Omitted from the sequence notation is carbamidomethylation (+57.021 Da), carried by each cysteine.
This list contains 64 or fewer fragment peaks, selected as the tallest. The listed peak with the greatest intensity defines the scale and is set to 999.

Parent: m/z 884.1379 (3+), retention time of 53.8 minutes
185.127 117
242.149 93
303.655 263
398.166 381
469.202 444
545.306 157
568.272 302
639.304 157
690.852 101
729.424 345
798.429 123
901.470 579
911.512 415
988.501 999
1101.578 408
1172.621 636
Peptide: LALQGSELVPGENAAVISGDALGELAR
Confidence in the match: highly likely, 90%
Formula: C114H192N32O40
Theoretical neutral mass: 2649.3974 Da
Error: -2.1 ppm
Matched intensity: 71%
Backbone bonds with an ion: 7 of 26
Precursor neutral mass: 2649.392 Da
Peaks accounted for:
m/z 545.306: y5
m/z 729.424: y7
m/z 901.470: y9
m/z 988.501: y10
m/z 1101.578: y11
m/z 185.127: b2
m/z 911.512: b9
m/z 242.149: internal LQ
m/z 398.166: internal PGEN
m/z 469.202: internal PGENA

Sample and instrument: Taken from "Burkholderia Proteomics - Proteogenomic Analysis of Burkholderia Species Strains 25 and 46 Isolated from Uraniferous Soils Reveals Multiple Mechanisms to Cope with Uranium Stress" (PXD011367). Biological source: Burkholderia sp. H5.7(2011). Experimental condition: strain: SRS-46; genome: SAMN08567954; material: cells; treatment: untreated (no uranium); dose: 0 µM uranium; time: 1 day; medium: 4 M medium with 0.04% yeast extract. Cleavage enzyme: trypsin. MS/MS acquired on Q Exactive.